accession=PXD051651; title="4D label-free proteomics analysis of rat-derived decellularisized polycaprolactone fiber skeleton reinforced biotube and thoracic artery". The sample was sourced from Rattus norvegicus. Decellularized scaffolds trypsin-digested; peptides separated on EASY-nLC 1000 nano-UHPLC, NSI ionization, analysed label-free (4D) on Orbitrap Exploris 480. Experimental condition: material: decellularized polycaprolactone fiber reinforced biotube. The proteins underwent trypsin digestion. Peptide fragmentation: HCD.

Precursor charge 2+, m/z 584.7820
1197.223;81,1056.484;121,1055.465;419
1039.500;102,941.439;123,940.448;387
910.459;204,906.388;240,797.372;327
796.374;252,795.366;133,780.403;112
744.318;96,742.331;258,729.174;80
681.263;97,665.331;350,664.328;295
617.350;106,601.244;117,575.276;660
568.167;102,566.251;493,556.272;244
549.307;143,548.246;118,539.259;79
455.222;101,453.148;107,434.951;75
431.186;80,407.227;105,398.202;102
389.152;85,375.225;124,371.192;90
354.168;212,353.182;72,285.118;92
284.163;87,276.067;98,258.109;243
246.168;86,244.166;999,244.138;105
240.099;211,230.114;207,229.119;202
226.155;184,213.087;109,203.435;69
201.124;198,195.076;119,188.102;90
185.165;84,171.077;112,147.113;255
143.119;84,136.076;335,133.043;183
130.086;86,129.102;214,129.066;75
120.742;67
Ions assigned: 147.113 -> y1, 375.225 -> y3, 617.350 -> y5, 940.448 -> y7, 1055.465 -> y8, 229.119 -> b2, 389.152 -> b3, 681.263 -> b5, 129.102 -> y1-H2O, 130.086 -> y1-NH3, 201.124 -> a2, 453.148 -> internal-C(cam)YE, 133.043 -> immonium C(cam), 136.076 -> immonium Y
Sequence: IDC(cam)YEIVEK
Certainty: almost certain
PTMs: carbamidomethylation on C3
Formula: C51H81N11O18S
Calculated mass: 1167.5482 Da
Error: +1.1 ppm
Bonds covered: 7 of 8
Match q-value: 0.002
Protein: Collagen type XII alpha 1 chain (Col12a1, A0A0G2KAJ7)
Location: 2665-2673
Organism: Rattus norvegicus
Neutral mass: 1167.549 Da
Residues the ladder does not order: V7-E8